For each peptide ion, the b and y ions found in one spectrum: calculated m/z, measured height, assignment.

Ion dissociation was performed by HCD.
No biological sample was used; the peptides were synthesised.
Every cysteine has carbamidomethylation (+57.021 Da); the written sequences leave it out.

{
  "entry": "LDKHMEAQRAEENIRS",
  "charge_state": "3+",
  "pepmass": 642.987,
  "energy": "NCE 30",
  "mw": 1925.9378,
  "mz": [357.213, 587.302, 625.313, 651.823, 717.344, 776.862, 785.873, 849.921, 907.434],
  "intensity": [3.8, 15.4, 7.7, 23.1, 73.1, 3.8, 100.0, 11.5, 7.7],
  "assignment": ["b3", "y10++", "b5", "y11++", "y12++", "b13++", "y13++", "y14++", "y15++"]
}

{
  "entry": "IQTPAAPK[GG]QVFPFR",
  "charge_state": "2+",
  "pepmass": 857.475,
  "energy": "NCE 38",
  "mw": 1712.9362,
  "mz": [175.119, 242.150, 322.187, 343.198, 419.240, 440.250, 518.290, 566.309, 566.817, 602.335, 665.377, 686.380, 793.436, 1035.573, 1132.626, 1203.663, 1274.700, 1371.753, 1472.801],
  "intensity": [11.0, 44.0, 1.0, 10.0, 32.0, 1.0, 2.0, 22.0, 39.0, 5.0, 14.0, 8.0, 24.0, 11.0, 100.0, 31.0, 18.0, 73.0, 19.0],
  "assignment": ["y1", "b2", "y2", "b3", "y3", "b4", "y7++", "y4", "y8++", "y9++", "y5", "y11++", "y6", "y7", "y8", "y9", "y10", "y11", "y12"]
}

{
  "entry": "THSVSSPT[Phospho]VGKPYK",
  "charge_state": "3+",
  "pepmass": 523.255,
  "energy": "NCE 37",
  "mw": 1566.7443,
  "mz": [147.113, 239.114, 310.176, 326.146, 407.229, 425.214, 512.246, 535.324, 581.269, 592.345, 599.278, 691.414],
  "intensity": [37.0, 100.0, 15.0, 23.0, 82.0, 10.0, 8.0, 5.0, 35.0, 49.0, 22.0, 14.0],
  "assignment": ["y1", "b2", "y2", "b3", "y3", "b4", "b5", "y4", "b11++", "y5", "b6", "y6"]
}

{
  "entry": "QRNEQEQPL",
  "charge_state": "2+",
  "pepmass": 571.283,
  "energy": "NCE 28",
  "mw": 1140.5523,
  "mz": [132.102, 229.155, 285.167, 328.659, 393.180, 457.210, 505.736, 528.253, 656.311, 785.354, 913.412],
  "intensity": [2.0, 100.0, 1.0, 2.0, 7.0, 7.0, 3.0, 4.0, 9.0, 21.0, 98.0],
  "assignment": ["y1", "y2", "b2", "b5++", "b6++", "b7++", "b8++", "b4", "b5", "b6", "b7"]
}

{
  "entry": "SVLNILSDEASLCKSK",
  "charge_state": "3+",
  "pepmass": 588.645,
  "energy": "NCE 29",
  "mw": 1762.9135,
  "mz": [147.113, 187.108, 234.145, 300.192, 362.240, 397.215, 414.235, 461.737, 519.250, 522.270, 527.319, 562.766, 619.308, 635.354, 675.850, 722.387, 732.872, 789.414, 793.424, 922.466, 1037.493, 1124.525, 1237.609, 1350.693],
  "intensity": [2.0, 43.0, 5.0, 6.0, 3.0, 3.0, 5.0, 2.0, 4.0, 7.0, 3.0, 26.0, 54.0, 4.0, 33.0, 10.0, 50.0, 100.0, 8.0, 6.0, 7.0, 24.0, 13.0, 2.0],
  "assignment": ["y1", "b2", "y2", "b3", "y3", "y7++", "b4", "y8++", "y9++", "y4", "b5", "y10++", "y11++", "y5", "y12++", "y6", "y13++", "y14++", "y7", "y8", "y9", "y10", "y11", "y12"]
}

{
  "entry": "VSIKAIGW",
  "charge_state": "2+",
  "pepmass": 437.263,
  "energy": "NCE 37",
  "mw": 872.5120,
  "mz": [187.108, 205.097, 262.119, 300.192, 375.203, 446.240, 499.324, 574.335, 612.408, 669.429, 687.419, 774.451],
  "intensity": [45.8, 86.4, 100.0, 3.4, 13.6, 6.8, 35.6, 66.1, 3.4, 6.8, 18.6, 18.6],
  "assignment": ["b2", "y1", "y2", "b3", "y3", "y4", "b5", "y5", "b6", "b7", "y6", "y7"]
}

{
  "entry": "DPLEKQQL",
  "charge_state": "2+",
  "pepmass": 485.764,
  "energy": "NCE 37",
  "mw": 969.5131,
  "mz": [132.102, 213.087, 260.160, 326.171, 388.219, 428.250, 455.214, 516.314, 583.309, 645.357, 711.367, 758.441, 839.426],
  "intensity": [37.0, 100.0, 14.8, 42.6, 14.8, 11.1, 37.0, 57.4, 9.3, 40.7, 20.4, 24.1, 3.7],
  "assignment": ["y1", "b2", "y2", "b3", "y3", "y7++", "b4", "y4", "b5", "y5", "b6", "y6", "b7"]
}

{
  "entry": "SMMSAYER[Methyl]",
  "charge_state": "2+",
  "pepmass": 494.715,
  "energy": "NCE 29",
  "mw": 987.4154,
  "mz": [189.135, 219.080, 318.177, 350.120, 385.679, 451.199, 481.241, 552.278, 639.310, 770.350],
  "intensity": [8.0, 41.0, 3.0, 3.0, 4.0, 1.0, 16.0, 26.0, 84.0, 100.0],
  "assignment": ["y1", "b2", "y2", "b3", "y6++", "y7++", "y3", "y4", "y5", "y6"]
}

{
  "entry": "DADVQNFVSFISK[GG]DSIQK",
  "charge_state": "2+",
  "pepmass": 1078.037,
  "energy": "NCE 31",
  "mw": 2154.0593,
  "mz": [187.071, 275.171, 302.098, 401.167, 475.287, 529.225, 590.314, 643.268, 790.337, 832.452, 889.405, 919.484, 1032.568, 1179.637, 1266.669, 1365.737, 1512.806, 1626.849, 1754.907],
  "intensity": [10.0, 13.0, 75.0, 36.0, 19.0, 10.0, 15.0, 19.0, 29.0, 16.0, 8.0, 66.0, 36.0, 31.0, 100.0, 44.0, 20.0, 24.0, 7.0],
  "assignment": ["b2", "y2", "b3", "b4", "y4", "b5", "y5", "b6", "b7", "y6", "b8", "y7", "y8", "y9", "y10", "y11", "y12", "y13", "y14"]
}

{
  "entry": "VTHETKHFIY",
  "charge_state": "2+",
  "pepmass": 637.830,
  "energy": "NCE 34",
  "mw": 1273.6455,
  "mz": [182.081, 201.123, 295.165, 338.182, 417.217, 442.234, 467.225, 490.751, 537.772, 547.293, 568.273, 579.293, 588.296, 696.367, 707.388, 808.435, 937.478, 980.495, 1074.537],
  "intensity": [40.7, 50.8, 62.7, 69.5, 25.4, 6.8, 61.0, 100.0, 84.8, 49.1, 28.8, 55.9, 33.9, 22.0, 15.3, 27.1, 40.7, 22.0, 25.4],
  "assignment": ["y1", "b2", "y2", "b3", "b7++", "y3", "b4", "b8++", "y8++", "b9++", "b5", "y4", "y9++", "b6", "y5", "y6", "y7", "b8", "y8"]
}